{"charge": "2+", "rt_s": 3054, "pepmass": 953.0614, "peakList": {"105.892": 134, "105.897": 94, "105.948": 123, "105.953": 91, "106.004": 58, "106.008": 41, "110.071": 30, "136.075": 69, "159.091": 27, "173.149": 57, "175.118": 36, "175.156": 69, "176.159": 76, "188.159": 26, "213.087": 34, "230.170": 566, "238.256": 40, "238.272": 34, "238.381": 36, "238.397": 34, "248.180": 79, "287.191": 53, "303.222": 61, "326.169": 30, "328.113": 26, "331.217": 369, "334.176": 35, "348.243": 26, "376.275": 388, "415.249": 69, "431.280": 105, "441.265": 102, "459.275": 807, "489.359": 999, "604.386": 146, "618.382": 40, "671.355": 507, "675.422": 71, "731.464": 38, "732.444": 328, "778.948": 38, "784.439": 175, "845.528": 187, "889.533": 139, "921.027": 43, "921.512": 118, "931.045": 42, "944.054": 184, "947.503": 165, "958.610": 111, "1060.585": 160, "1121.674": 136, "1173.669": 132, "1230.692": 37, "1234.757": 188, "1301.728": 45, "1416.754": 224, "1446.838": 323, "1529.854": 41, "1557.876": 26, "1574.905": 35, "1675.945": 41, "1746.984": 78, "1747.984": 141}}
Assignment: [TMT6plex]-TQPDIYLLGADLK[TMT6plex] - secure, 99%
PTMs: a TMT 6/10/11-plex tag on the N-terminus and a TMT 6/10/11-plex tag on K13
Formula: C82[13C]8H147N17[15N]2O25
Mass error: +3.0 ppm
Intensity explained: 77%
Source protein: Translocation protein TolB (DQK91_09460, A0A6P1ZGY7)
Species: Oceanidesulfovibrio marinus
Measured neutral mass: 1904.108 Da
Order not shown by the fragments: P3-D4
Peak labels: Imm-Y (136.075) | int PD (213.087) | whole tag (230.170) | a1 (303.222) | int PDI (326.169) | b1 (331.217) | y1 (376.275) | a2 (431.280) | b2-18 (441.265) | b2 (459.275) | y2 (489.359) | y3 (604.386) | b4 (671.355) | y4 (675.422) | y5 (732.444) | y12-18^2 (778.948) | b5 (784.439) | y6 (845.528) | prec-18^2 (944.054) | b6 (947.503) | y7 (958.610) | b7 (1060.585) | y8 (1121.674) | b8 (1173.669) | b9 (1230.692) | y9 (1234.757) | b10 (1301.728) | b11 (1416.754) | y11 (1446.838) | y12-17 (1557.876) | y12 (1574.905)

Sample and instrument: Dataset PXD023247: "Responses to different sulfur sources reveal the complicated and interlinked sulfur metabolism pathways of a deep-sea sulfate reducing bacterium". Species: Oceanidesulfovibrio marinus. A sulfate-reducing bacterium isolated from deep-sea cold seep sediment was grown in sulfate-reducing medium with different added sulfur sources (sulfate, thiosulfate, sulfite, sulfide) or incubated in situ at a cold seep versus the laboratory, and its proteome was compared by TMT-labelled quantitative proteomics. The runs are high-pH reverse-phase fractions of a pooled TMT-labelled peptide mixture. Sample conditions: run type: fraction series; strain: CS1; material: cells. The protein sample was treated with trypsin for digestion. These are HCD spectra acquired on Q Exactive Plus.